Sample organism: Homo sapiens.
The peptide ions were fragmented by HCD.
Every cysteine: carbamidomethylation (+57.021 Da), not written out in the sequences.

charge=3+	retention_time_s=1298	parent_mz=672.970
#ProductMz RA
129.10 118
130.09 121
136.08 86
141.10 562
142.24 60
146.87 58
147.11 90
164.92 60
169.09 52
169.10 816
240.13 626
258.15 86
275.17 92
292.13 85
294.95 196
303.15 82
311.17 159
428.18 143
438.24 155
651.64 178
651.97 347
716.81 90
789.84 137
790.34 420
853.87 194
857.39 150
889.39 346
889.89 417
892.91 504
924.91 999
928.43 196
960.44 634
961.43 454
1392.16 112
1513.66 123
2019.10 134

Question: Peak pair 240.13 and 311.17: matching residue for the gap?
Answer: The step is 71.04; alanine (A) has residue mass 71.04 and matches it.

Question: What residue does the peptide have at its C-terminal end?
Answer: Lysine (K).

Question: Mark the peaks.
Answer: y1 +K (147.11), y2 +Q (275.17), y3 +Y (438.24), y12++ (789.84), y13++ +Q (853.87), y14++ +A (889.39), y15++ +A (924.91), y16++ +A (960.44), b2 +PA (169.10), b3 +A (240.13), b4 +A (311.17), b14++ (790.34), y1-H2O (129.10), y1-NH3 (130.09), y2-NH3 (258.15), y14-CH4SO++ (857.39), y15-CH4SO++ (892.91), y16-CH4SO++ (928.43), b13-H2O++ (716.81), a2 (141.10), internal YQ (292.13), Y immonium (136.08), y14++ 13C (889.89)

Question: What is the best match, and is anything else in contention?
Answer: PAAAQGM[+15.9949]TREEYEEYQK, 0.90

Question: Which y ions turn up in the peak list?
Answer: y1, y2, y3, y12, y13, y14, y15 and y16.

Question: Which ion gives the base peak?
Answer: The m/z 924.91 peak is y15++, meaning the last 15 residues (AAQGMTREEYEEYQK), charge 2+.

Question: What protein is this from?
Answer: Complexin-4 (CPLX4, Q7Z7G2), residues 34 to 50.

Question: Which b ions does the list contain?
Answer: b2, b3, b4 and b14.